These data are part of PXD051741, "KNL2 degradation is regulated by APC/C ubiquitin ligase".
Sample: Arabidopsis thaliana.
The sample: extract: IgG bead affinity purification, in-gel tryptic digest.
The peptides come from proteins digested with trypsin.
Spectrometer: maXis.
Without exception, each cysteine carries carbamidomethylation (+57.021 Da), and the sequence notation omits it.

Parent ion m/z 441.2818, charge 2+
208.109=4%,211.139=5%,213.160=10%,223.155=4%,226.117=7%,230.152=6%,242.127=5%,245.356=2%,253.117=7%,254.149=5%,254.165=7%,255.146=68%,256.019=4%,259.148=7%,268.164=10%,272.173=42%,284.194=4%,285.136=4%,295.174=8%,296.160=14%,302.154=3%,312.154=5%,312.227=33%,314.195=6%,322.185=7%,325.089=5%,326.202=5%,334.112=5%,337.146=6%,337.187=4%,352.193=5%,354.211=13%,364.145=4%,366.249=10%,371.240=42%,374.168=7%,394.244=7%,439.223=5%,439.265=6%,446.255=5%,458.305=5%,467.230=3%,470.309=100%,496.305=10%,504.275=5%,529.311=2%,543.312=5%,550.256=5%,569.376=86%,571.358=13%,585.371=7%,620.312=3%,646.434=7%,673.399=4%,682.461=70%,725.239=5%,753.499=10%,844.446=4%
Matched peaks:
y2 272.17
y3 371.24
y4 470.31
y5 569.38
y6 682.46
y7 753.50
y2-NH3 255.15
y3-NH3 354.21
b3-H2O 295.17
b3-NH3 296.16
b4-H2O 394.24
internal-LV 213.16
internal-ALV 284.19
internal-LVV 312.23
Likeliest peptide: QALVVVPR - firm
Modifications: none | Chemical formula: C40H72N12O10 | Monoisotopic mass: 880.5494 Da | Precursor mass error: -0.4 ppm | Intensity explained: 68% | Residues the ladder does not order: P7-R8